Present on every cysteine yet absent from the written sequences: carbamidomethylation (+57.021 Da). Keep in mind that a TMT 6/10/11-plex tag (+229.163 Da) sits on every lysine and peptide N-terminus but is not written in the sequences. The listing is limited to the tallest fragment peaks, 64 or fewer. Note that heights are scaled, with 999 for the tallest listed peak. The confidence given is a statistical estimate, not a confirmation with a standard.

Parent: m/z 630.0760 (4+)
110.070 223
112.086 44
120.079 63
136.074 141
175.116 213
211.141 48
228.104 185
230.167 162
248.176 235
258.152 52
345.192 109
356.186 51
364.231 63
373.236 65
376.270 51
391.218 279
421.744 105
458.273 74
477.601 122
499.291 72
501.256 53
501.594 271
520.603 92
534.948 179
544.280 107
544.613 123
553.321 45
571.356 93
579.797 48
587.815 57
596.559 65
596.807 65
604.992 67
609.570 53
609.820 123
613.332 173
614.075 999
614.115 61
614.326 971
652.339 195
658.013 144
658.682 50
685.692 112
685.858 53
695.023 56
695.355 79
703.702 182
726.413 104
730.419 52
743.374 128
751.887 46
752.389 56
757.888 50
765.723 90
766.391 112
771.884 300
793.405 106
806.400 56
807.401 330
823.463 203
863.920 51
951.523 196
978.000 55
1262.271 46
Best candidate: DLIRDQGFRGDGAPLNQLM(+15.99)R, probability 99%
Theoretical neutral mass: 2516.3121 Da
Precursor error: -14.8 ppm
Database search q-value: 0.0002
From protein: Isoform 1 of Serine/threonine-protein kinase B-raf (Braf, P28028-1)
Position in protein: 376-395
Stretches of unproven order: Q6-F8, R9-D11, P14-L15, L18-M19
Fragment matches:
* 175.116 = y(1)
* 345.192 = b(1)
* 458.273 = b(2)
* 571.356 = b(3)
* 364.231 = b(4) 2+
* 421.744 = b(5) 2+
* 587.815 = b(8) 2+
* 751.887 = b(11) 2+
* 501.594 = b(11) 3+
* 520.603 = b(12) 3+
* 544.280 = b(13) 3+
* 614.326 = b(15) 3+
* 978.000 = b(16) 2+
* 652.339 = b(16) 3+
* 695.023 = b(17) 3+
* 258.152 = y(2)-CH4SO
* 499.291 = y(4)-CH4SO
* 613.332 = y(5)-CH4SO
* 726.413 = y(6)-CH4SO
* 823.463 = y(7)-CH4SO
* 951.523 = y(9)-CH4SO
* 685.858 = b(10)-NH3 2+
* 743.374 = b(11)-NH3 2+
* 771.884 = b(12)-NH3 2+
* 807.401 = b(13)-NH3 2+
* 614.075 = precursor-CH4SO 4+
* 356.186 = LNQ internal
* 112.086 = imm(R-NH3)
* 120.079 = imm(F)
* 230.167 = tag ion
* 544.613 = b(13) 3+ isotope
* 695.355 = b(17) 3+ isotope
* 752.389 = b(11) 2+ isotope

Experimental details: Taxonomy: Mus musculus. Striatal proteins digested on S-Trap with trypsin/LysC, TMT 11-plex labelled, pooled, high-pH reversed-phase fractionated into 24 fractions; nanoLC on C18 with Orbitrap Exploris 240 plus FAIMS Pro (CV -45/-60), HCD MS/MS. The sample: run type: fraction series; material: striatum; mixed conditions: vehicle + L-dopa and sitagliptin + L-dopa; fraction: fraction 03. Protein digestion was performed with trypsin. Data were collected with HCD fragmentation on Orbitrap Exploris 240.